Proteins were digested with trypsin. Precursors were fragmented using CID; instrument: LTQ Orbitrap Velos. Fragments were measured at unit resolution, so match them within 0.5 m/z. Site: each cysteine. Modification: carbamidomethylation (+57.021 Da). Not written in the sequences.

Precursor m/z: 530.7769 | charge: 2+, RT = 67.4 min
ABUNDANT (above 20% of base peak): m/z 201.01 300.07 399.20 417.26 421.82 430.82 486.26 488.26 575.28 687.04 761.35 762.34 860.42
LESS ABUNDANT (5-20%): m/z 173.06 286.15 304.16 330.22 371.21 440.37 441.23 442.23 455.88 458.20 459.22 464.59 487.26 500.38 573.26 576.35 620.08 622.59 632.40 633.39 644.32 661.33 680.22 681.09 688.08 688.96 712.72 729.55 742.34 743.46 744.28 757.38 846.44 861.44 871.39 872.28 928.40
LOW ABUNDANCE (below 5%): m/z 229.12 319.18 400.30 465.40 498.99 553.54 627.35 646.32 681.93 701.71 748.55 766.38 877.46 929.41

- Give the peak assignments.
  * 304.16 = y2
* 417.26 = y3
* 488.26 = y4
* 575.28 = y5
* 761.35 = y6
* 860.42 = y7
* 430.82 = y7²⁺
* 201.01 = b2
* 300.07 = b3
* 486.26 = b4
* 573.26 = b5
* 644.32 = b6
* 757.38 = b7
* 286.15 = y2-H2O
* 399.20 = y3-H2O
* 421.82 = y7-H2O²⁺
* 173.06 = a2
* 458.20 = a4
* 400.30 = y3-H2O+i
* 487.26 = b4+i
* 576.35 = y5+i
* 762.34 = y6+i
* 861.44 = y7+i

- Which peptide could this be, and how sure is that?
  {"AEVWSALER": "99%"}

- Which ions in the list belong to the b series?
  b2, b3, b4, b5, b6 and b7.

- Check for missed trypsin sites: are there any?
  None present.

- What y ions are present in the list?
  y2, y3, y4, y5, y6 and y7.

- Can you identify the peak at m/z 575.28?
  That peak, m/z 575.28, is y5: the last 5 residues (SALER), charge 1+.